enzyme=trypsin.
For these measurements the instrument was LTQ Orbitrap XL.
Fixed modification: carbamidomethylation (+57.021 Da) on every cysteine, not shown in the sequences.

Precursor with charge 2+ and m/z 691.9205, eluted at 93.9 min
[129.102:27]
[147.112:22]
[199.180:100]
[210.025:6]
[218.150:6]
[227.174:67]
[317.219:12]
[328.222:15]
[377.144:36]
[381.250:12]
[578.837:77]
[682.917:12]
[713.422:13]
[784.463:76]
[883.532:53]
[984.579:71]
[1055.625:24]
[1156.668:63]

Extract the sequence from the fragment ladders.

Neutral mass 1381.826 Da (precursor m/z 691.9205, 2+).

With water plus a proton (19.018) as the starting point, the y ladder from the C-terminus reads:
y1 147.112: +128.094 = K
y2 218.150: +71.038 = A
y 713.422: +495.272 = a gap that this step does not resolve
y 784.463: +71.041 = A
y 883.532: +99.069 = V
y 984.579: +101.047 = T
y 1055.625: +71.046 = A
y 1156.668: +101.043 = T
Delta (MH+ - last y): 226.17 = tentatively L/I + L/I

Stepping through the b ions from the N-terminus, beginning from a proton (1.007):
b2 227.174: +226.167 = tentatively L/I + L/I
b3 328.222: +101.048 = T

Combined: {226.167}TATVA{495.272}AK. These steps give only the mass of each gap.

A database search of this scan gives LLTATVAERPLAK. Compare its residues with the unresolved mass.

226.167: LL, 226.168 by calculation
495.272: ERPL, 495.281 by calculation
Whole peptide: calculated 1381.829 Da, measured 1381.826.

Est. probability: 99%
Fragment assignments:
ion	m/z
y1+	147.11
y2+	218.15
y6+	713.42
y7+	784.46
y8+	883.53
y9+	984.58
y10+	1055.63
y11+	1156.67
y11++	578.84
b2+	227.17
b3+	328.22
y1-H2O+	129.10
b4-H2O+	381.25
a2+	199.18
p-H2O++	682.92